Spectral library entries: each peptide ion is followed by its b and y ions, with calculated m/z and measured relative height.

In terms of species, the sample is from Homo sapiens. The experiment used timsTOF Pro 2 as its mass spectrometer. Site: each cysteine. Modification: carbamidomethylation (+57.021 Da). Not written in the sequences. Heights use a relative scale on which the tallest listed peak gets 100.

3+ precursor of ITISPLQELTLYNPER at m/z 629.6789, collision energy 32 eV
401.2143:73 y3
678.3206:100 y5
753.4505:44 b7
780.4069:59 y13^2
791.4046:46 y6
882.4931:50 b8
892.4523:68 y7
1005.5364:29 y8
1134.5790:41 y9

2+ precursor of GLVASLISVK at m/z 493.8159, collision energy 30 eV
333.2133:29 y3
446.2973:57 y4
559.3813:43 y5
646.4134:37 y6
654.4185:36 b7
717.4505:100 y7
741.4505:32 b8
816.5189:85 y8

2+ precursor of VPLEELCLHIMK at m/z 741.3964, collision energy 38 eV
278.1533:100 y2
310.2125:40 b3
391.2374:55 y3
439.2551:31 b4
528.2963:36 y4
568.2977:47 b5
641.3803:65 y5
681.3818:45 b6
801.4109:62 y6
841.4124:53 b7
914.4951:35 y7
954.4965:46 b8
1043.5376:33 y8
1091.5554:29 b9
1172.5802:47 y9
1285.6643:26 y10